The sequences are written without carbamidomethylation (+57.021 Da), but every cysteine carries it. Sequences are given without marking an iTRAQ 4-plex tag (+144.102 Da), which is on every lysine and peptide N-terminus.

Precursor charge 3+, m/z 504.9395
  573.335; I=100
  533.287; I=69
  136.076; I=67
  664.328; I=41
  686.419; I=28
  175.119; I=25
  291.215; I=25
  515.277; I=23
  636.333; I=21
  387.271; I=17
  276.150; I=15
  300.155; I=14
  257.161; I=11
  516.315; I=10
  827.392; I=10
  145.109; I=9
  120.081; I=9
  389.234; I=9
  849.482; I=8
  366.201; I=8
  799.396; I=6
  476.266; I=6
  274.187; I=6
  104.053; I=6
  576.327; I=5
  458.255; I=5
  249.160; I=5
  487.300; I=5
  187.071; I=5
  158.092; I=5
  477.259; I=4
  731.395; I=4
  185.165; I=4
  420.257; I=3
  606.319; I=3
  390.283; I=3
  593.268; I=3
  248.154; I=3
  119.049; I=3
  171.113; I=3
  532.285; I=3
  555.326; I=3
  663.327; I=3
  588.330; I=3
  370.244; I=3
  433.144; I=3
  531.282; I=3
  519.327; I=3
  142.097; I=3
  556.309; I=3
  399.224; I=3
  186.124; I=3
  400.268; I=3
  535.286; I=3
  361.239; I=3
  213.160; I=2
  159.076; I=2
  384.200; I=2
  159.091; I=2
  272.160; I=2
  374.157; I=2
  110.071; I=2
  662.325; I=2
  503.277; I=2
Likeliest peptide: MISGMYLGEIVR
Est. probability: 99%
Precursor error: +0.3 ppm | Explained intensity: 81%
Peak identities:
104.053 immonium M
136.076 immonium Y
145.109 cleaved tag
158.092 y1-NH3
159.076 GE-CO internal
171.113 LG internal
175.119 y1
185.165 IV-CO internal
187.071 GE internal
213.160 IV internal
248.154 a1
257.161 y2-NH3
274.187 y2
276.150 b1
300.155 LGE internal
361.239 a2
370.244 y3-NH3
387.271 y3
389.234 b2
399.224 GEIV internal
458.255 b3-H2O
476.266 b3
515.277 b4-H2O
516.315 y4
533.287 b4
555.326 y5-H2O
556.309 y5-NH3
573.335 y5
636.333 a5
664.328 b5
686.419 y6
799.396 a6
827.392 b6
849.482 y7

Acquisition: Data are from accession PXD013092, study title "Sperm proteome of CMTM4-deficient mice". The sample comes from Mus musculus. Sample conditions: material: sperm; itraq mix: Cmtm4 knockout and wild type. Proteins were cut into peptides with trypsin. MS used: Q Exactive.